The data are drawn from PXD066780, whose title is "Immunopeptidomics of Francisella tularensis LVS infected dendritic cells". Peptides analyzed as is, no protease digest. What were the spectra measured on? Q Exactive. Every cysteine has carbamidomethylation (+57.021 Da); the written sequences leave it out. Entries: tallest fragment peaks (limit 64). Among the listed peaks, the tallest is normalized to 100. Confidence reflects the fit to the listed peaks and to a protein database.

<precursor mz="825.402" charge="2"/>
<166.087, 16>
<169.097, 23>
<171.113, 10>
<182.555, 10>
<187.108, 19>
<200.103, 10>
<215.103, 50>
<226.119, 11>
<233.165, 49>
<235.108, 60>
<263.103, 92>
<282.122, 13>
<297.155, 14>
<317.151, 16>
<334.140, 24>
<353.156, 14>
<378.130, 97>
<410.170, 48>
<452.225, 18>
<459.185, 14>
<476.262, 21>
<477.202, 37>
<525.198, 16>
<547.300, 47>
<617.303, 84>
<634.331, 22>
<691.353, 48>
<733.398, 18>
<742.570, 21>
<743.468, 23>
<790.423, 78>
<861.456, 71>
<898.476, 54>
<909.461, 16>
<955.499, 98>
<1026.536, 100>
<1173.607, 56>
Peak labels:
mz,ion
166.087,y(1) +F
617.303,y(6)
898.476,y(9) +PAI
955.499,y(10) +G
1026.536,y(11) +A
1173.607,y(12) +F
215.103,b(2) +VD
477.202,b(4) +FD
459.185,b(4)-H2O
187.108,a(2)
226.119,internal-AGP
282.122,internal-HGS
297.155,internal-AGPA
334.140,internal-DFA
353.156,internal-HGSA
378.130,internal-DFD
410.170,internal-FDF
476.262,internal-PAIHG
525.198,internal-DFDF
Top hit: VDFDFAGPAIHGSAVF (prob. 90%)
Formula: C78H108N18O22
Theoretical neutral mass: 1648.7886 Da
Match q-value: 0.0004
Organism: Mus musculus
Order not shown by the fragments: V1-D2, F3-D4, P8-I10, H11-V15